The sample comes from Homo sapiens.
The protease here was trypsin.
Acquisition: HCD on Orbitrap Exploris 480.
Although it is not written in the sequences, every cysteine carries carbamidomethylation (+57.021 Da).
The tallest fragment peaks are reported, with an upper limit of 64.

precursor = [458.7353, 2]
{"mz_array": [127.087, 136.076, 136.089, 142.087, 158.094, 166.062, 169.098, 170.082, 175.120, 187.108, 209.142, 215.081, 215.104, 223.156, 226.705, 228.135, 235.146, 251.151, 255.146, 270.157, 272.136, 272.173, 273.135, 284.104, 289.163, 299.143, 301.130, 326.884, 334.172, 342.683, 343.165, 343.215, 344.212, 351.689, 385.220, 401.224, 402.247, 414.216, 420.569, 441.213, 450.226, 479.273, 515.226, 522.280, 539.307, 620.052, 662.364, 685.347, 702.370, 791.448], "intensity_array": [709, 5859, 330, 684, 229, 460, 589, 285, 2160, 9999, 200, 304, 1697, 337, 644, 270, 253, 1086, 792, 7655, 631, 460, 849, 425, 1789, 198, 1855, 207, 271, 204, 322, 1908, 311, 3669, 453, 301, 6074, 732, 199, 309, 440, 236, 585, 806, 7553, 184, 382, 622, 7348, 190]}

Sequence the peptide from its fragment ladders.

The precursor ion at m/z 458.7353 carries charge 2+, so its neutral mass is 915.456 Da.

y series from the C-terminal end, starting value H2O + H+ (19.018):
y1 175.120: +156.102 = R
y2 289.163: +114.043 = N
y3 402.247: +113.084 = L/I
y4 539.307: +137.060 = H
y5 702.370: +163.063 = Y
What remains between the final y ion and the whole peptide (MH+)? 214.09 = a mass that would fit D + V

The b series goes from the N-terminus, and its starting value is a proton (1.007):
b2 215.104: +214.097 = a mass that would fit D + V
b4 515.226: +300.122 = a mass that would fit H + Y, or N + W
Step from the final b ion to the whole peptide (MH+ - H2O): 383.23 = an unread stretch

Sequence with mass gaps: {214.097}YHLNR. L = Leu or Ile.

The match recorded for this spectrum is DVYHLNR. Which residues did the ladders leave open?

214.097: DV, 214.095 by calculation
Total: 915.456 Da calculated, 915.456 Da from the precursor.

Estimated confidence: 0.99
Fragment ions: immonium Y at 136.08, y1-NH3 at 158.09, y1 at 175.12, a2 at 187.11, b2 at 215.10, int(HL-CO) at 223.16, int(LN) at 228.14, int(HL) at 251.15, y4++ at 270.16, y2-NH3 at 272.14, int(YH-CO) at 273.14, y2 at 289.16, int(YH) at 301.13, y5++ at 351.69, y3-NH3 at 385.22, y6++ at 401.22, y3 at 402.25, int(YHL) at 414.22, prec-NH3++ at 450.23, b4 at 515.23, y4-NH3 at 522.28, y4 at 539.31, y5-NH3 at 685.35, y5 at 702.37